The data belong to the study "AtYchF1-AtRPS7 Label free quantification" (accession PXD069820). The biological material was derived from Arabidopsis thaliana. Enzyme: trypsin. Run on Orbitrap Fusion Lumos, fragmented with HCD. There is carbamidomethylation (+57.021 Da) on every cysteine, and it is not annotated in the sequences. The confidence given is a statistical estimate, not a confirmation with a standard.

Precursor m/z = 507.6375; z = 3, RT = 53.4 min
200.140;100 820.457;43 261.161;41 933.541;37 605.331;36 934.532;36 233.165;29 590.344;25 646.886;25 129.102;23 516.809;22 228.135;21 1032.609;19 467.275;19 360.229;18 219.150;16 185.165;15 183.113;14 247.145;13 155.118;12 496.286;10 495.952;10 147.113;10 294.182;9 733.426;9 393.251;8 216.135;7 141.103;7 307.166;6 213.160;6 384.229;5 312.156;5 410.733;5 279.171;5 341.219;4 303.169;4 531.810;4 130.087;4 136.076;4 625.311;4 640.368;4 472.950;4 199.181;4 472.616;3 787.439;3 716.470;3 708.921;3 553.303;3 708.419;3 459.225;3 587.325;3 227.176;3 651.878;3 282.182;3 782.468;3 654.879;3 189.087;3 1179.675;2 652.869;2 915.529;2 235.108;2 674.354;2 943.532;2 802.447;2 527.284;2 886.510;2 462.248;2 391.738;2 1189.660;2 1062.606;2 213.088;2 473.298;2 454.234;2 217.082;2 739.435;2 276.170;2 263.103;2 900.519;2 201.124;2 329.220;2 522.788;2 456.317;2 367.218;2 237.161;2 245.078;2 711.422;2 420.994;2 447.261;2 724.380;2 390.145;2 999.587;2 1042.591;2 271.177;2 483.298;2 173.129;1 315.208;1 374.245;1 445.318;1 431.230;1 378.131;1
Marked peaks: 276.170 y2 +TR | 462.248 y3 +W | 625.311 y4 +Y | 724.380 y5 +V | 1062.606 y8 +KPL | 531.810 y8^2 | 654.879 y10^2 +FV | 711.422 y11^2 +L | 213.160 b2 +VL | 360.229 b3 +F | 185.165 a2 | 136.076 imm Y
Possible sequences:
#1 VLFVKPLVYWTR | 90%
Modifications: none
Molecular formula: C77H117N17O15
Error: -0.5 ppm
Bond coverage: 8 of 11
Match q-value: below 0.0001
Measured neutral mass: 1519.891 Da
Order not fixed by the main ion series: K5-L7, T11-R12